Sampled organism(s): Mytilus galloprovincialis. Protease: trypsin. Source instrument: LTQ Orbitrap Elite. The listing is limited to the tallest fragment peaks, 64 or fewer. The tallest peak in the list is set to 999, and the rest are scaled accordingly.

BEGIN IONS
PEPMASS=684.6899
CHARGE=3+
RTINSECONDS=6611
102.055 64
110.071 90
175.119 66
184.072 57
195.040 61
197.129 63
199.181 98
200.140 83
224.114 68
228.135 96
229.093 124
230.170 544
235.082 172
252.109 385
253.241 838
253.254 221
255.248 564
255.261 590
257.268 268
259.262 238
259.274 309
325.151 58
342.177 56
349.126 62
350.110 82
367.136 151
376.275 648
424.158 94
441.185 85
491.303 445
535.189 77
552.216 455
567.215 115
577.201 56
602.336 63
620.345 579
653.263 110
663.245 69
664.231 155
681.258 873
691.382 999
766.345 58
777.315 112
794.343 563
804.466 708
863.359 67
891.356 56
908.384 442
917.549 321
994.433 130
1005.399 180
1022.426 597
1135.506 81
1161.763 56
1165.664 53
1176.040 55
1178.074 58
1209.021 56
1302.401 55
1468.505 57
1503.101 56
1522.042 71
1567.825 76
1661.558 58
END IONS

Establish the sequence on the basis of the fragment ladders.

With m/z 684.6899 and charge 3+, the precursor has a neutral mass of 2051.048 Da.

Starting from water plus a proton (19.018), the y series reads from the C-terminus:
y1 376.275: +357.257 = K(+229.16)
y2 491.303: +115.028 = D
y3 620.345: +129.042 = E
y4 691.382: +71.037 = A
y5 804.466: +113.084 = L/I
y6 917.549: +113.083 = L/I
What remains between the final y ion and the whole peptide (MH+)? 1134.51 = an unresolved gap

Reading the b ions from the N-terminus, with a proton (1.007) as the start:
b2 252.109: +251.102 = a gap that fits H + N (order open)
b3 367.136: +115.027 = D
b4 424.158: +57.022 = G
b5 552.216: +128.058 = Q
b6 681.258: +129.042 = E
b7 794.343: +113.085 = L/I
b8 908.384: +114.041 = N
b9 1022.426: +114.042 = N
b10 1135.506: +113.080 = L/I

The steps fix <251.102>DGQELNNLLLAEDK(+229.16), where a mass stands for residues that they leave open. Each L may be isoleucine.

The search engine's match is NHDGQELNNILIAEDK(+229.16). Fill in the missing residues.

NH accounts for the 251.102 gap (calc. 251.102).
Peptide mass: 2051.049 Da (calculated).

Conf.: confident, 99%
Annotated peaks: y4 691.382; b6 681.258; y5 804.466; y1 376.275; b9 1022.426; y3 620.345; b7 794.343; tag ion 230.170; b5 552.216; y2 491.303; b8 908.384; b2 252.109; y6 917.549; b9-NH3 1005.399; b2-NH3 235.082; b6-NH3 664.231; b3 367.136; a9 994.433; int(NN) 229.093; b7-NH3 777.315; a6 653.263; int(LN) 228.135; b4 424.158; immonium H 110.071; int(LN-CO) 200.140; b3-NH3 350.110; b10 1135.506; b5-NH3 535.189; b6-H2O 663.245; a2 224.114; immonium E 102.055; y3-H2O 602.336; b3-H2O 349.126; a7 766.345; b3^2 184.072; int(LNN) 342.177; b8-NH3 891.356